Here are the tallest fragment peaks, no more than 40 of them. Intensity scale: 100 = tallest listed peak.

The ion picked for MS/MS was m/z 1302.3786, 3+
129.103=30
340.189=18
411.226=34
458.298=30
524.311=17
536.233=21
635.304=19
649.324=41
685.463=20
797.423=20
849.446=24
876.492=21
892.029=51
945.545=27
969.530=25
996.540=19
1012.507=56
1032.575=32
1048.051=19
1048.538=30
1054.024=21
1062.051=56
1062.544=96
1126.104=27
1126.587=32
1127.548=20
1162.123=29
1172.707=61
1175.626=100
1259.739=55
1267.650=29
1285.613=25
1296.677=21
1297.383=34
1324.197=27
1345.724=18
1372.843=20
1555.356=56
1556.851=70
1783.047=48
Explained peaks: 458.298 [y(4)], 945.545 [y(8)], 1032.575 [y(9) +S], 1345.724 [y(12) +EAI], 635.304 [b(5)], 876.492 [b(7) +KI], 1126.104 [b(20)++], 1175.626 [b(21)++ +V], 129.103 [y(1)-H2O], 797.423 [b(14)-NH3++], 1296.677 [prec-NH3+++], 340.189 [int. PLE], 411.226 [int. PLEA], 524.311 [int. PLEAI]
Peptide candidates:
1) VKYEDKISLYDAKGNLVAENVPLEAISPLYNPTIK - 60%

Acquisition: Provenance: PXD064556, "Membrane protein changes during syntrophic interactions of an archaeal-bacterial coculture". Organisms in this study: Nitratidesulfovibrio vulgaris str. Hildenborough and Methanococcus maripaludis S2. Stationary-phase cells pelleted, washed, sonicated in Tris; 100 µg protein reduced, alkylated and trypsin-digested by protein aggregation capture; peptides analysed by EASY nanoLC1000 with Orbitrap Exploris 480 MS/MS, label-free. Recorded for this sample: treatment: monoculture; material: whole cells; medium: CCMA medium, anaerobic, 37 °C; time: stationary phase. The peptides result from digestion with trypsin. Instrument = Orbitrap Exploris 480; fragmentation = HCD.